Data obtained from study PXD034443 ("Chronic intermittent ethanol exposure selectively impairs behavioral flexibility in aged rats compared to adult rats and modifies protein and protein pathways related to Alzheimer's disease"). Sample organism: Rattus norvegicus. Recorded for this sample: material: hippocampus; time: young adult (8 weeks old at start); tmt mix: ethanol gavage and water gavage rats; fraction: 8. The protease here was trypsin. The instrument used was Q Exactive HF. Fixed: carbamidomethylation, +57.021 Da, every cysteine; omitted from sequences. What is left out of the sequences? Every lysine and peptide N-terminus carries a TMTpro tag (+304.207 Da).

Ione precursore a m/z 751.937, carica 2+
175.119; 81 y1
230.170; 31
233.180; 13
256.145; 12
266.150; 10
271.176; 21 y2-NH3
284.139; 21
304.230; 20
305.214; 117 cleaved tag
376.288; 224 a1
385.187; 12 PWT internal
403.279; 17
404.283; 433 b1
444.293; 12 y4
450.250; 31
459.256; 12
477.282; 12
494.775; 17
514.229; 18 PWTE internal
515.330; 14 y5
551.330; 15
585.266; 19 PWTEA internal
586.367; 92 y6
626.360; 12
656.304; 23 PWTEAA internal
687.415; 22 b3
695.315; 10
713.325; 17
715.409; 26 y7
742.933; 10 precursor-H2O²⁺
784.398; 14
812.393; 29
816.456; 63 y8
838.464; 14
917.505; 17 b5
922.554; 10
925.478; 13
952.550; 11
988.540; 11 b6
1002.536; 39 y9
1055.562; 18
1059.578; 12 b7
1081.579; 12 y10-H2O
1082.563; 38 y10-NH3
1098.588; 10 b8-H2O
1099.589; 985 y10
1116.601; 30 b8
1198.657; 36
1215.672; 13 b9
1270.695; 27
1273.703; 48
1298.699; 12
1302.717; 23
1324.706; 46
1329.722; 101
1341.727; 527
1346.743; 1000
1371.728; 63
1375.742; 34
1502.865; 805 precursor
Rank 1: VPWTEAAGVIR, probability 99%
Modified residues: only the fixed ones; Molecular formula: C63[13C]7H112N16[15N]2O18; Calculated monoisotopic mass: 1501.8578 Da; Explained intensity: 58%; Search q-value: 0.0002; Neutral mass: 1501.859 Da; Order taken from the database: none